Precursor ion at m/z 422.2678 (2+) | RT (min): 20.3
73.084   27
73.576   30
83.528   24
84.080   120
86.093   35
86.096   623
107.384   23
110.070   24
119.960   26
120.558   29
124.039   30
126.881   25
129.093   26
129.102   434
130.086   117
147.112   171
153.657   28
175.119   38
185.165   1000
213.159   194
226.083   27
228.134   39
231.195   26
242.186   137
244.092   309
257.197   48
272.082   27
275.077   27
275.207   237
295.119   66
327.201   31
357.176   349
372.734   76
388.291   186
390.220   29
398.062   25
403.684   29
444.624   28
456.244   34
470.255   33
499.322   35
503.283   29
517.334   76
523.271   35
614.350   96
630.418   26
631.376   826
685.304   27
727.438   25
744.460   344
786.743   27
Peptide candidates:
1. VINELKK (confidence 0.99)
Matched intensity: 87%
Cleavages seen: 6 of 6
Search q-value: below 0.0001
Measured neutral mass: 842.521 Da
Order not shown by the fragments: none
What each peak is: 84.080 immonium K-NH3 | 86.096 immonium L/I | 129.102 y_1-H2O | 130.086 y_1-NH3 | 147.112 y_1 | 185.165 a_2 | 213.159 b_2 | 226.083 int. NE-H2O | 228.134 int. IN | 242.186 int. LK | 244.092 int. NE | 257.197 y_2-H2O | 275.207 y_2 | 327.201 b_3 | 357.176 int. INE | 372.734 y_6++ | 388.291 y_3 | 456.244 b_4 | 499.322 y_4-H2O | 517.334 y_4 | 614.350 y_5-NH3 | 631.376 y_5 | 727.438 y_6-NH3 | 744.460 y_6

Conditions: The sample material stems from Prevotella intermedia ATCC 25611 = DSM 20706. Conditions of this sample: strain: ATCC 25611. Enzyme used for proteolysis: trypsin. For these measurements the instrument was Orbitrap Fusion Lumos.